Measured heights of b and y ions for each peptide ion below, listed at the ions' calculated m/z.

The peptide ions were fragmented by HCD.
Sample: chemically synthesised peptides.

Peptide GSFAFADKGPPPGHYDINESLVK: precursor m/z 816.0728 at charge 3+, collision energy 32
```text
• 145.061 → 8 "b2"
• 147.113 → 51 "y1"
• 246.181 → 49 "y2"
• 292.129 → 58 "b3"
• 359.265 → 11 "y3"
• 363.166 → 85 "b4"
• 446.297 → 30 "y4"
• 489.738 → 4 "b10++"
• 510.235 → 21 "b5"
• 538.264 → 6 "b11++"
• 575.340 → 6 "y5"
• 581.272 → 11 "b6"
• 609.312 → 30 "y10++"
• 637.822 → 6 "y11++"
• 683.831 → 26 "b14++"
• 686.349 → 17 "y12++"
• 689.383 → 21 "y6"
• 696.299 → 11 "b7"
• 734.875 → 55 "y13++"
• 765.362 → 13 "b15++"
• 783.402 → 68 "y14++"
• 802.467 → 28 "y7"
• 811.912 → 68 "y15++"
• 822.876 → 19 "b16++"
• 824.394 → 9 "b8"
• 875.960 → 60 "y16++"
• 879.418 → 9 "b17++"
• 881.415 → 49 "b9"
• 917.494 → 53 "y8"
• 933.473 → 47 "y17++"
• 936.439 → 17 "b18++"
• 968.992 → 98 "y18++"
• 978.468 → 15 "b10"
• 1000.961 → 21 "b19++"
• 1042.526 → 100 "y19++"
• 1044.477 → 15 "b20++"
• 1075.521 → 8 "b11"
• 1078.045 → 45 "y20++"
• 1080.557 → 68 "y9"
• 1101.019 → 15 "b21++"
• 1150.553 → 6 "b22++"
• 1151.579 → 13 "y21++"
• 1217.616 → 17 "y10"
• 1229.595 → 15 "b13"
• 1274.638 → 17 "y11"
• 1371.690 → 45 "y12"
• 1468.743 → 25 "y13"
• 1565.796 → 11 "y14"
• 1622.817 → 9 "y15"
```

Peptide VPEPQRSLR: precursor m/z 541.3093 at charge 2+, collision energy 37
```text
• 175.119 → 40 "y1"
• 197.128 → 22 "b2"
• 288.203 → 3 "y2"
• 326.171 → 11 "b3"
• 375.235 → 8 "y3"
• 378.727 → 100 "y6++"
• 443.249 → 7 "y7++"
• 491.775 → 96 "y8++"
• 531.336 → 2 "y4"
• 707.383 → 3 "b6"
• 756.448 → 12 "y6"
• 794.416 → 4 "b7"
• 885.490 → 5 "y7"
• 907.500 → 8 "b8"
• 982.543 → 4 "y8"
```

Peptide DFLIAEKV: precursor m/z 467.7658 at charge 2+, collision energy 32
```text
• 118.086 → 6 "y1"
• 246.181 → 57 "y2"
• 263.103 → 100 "b2"
• 375.224 → 19 "y3"
• 376.187 → 24 "b3"
• 446.261 → 66 "y4"
• 489.271 → 2 "b4"
• 559.345 → 59 "y5"
• 672.429 → 42 "y6"
• 817.445 → 1 "b7"
```